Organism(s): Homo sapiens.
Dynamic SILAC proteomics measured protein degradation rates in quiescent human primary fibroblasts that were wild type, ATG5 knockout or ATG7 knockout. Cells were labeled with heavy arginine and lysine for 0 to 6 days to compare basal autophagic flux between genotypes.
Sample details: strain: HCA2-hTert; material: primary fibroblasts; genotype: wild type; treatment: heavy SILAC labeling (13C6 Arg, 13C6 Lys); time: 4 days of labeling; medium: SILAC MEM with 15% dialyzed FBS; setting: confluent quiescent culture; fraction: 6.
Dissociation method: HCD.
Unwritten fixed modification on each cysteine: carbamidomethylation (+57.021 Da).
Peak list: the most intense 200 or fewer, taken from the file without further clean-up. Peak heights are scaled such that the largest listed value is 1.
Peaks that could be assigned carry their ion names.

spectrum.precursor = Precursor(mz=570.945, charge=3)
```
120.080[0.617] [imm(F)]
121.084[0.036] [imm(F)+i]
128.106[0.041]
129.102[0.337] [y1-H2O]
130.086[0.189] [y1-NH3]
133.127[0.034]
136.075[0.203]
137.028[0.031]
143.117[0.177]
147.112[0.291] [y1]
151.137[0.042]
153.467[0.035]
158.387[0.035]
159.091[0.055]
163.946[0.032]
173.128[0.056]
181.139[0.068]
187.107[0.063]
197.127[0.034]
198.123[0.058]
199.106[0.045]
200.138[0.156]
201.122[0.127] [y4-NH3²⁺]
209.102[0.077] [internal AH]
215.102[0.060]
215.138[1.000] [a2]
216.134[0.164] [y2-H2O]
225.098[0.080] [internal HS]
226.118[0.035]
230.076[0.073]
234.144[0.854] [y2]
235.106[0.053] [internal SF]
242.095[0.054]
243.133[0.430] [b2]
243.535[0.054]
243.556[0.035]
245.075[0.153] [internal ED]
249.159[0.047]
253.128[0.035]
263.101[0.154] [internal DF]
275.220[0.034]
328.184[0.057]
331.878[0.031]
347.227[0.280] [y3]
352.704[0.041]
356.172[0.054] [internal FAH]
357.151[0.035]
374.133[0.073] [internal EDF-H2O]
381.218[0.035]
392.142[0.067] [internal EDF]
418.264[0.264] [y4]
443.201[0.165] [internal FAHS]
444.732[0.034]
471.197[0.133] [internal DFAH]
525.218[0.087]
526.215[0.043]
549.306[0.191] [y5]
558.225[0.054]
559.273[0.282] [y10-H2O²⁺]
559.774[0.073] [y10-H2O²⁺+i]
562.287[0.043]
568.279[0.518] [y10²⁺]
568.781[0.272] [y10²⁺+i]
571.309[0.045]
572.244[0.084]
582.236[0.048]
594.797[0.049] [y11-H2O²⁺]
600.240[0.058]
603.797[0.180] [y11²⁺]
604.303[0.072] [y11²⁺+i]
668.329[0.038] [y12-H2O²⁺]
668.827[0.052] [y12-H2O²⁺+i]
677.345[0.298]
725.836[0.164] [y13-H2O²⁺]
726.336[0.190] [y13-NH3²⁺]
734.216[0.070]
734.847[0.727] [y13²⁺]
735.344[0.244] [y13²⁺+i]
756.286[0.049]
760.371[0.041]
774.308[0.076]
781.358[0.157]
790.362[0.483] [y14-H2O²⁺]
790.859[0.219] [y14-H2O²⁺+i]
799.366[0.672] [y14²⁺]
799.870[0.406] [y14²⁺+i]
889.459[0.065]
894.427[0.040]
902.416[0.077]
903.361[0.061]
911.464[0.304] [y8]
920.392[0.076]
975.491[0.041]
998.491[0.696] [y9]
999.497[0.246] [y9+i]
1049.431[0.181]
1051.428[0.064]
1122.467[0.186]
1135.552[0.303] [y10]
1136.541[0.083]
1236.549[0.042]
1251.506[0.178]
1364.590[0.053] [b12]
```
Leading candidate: IEDFAHSSFQMALSK
ID confidence: 99%
PTMs: none | Bonds covered: 11 of 14 | Source protein: Isocitrate dehydrogenase [NADP] cytoplasmic (IDH1, O75874) | Species: Homo sapiens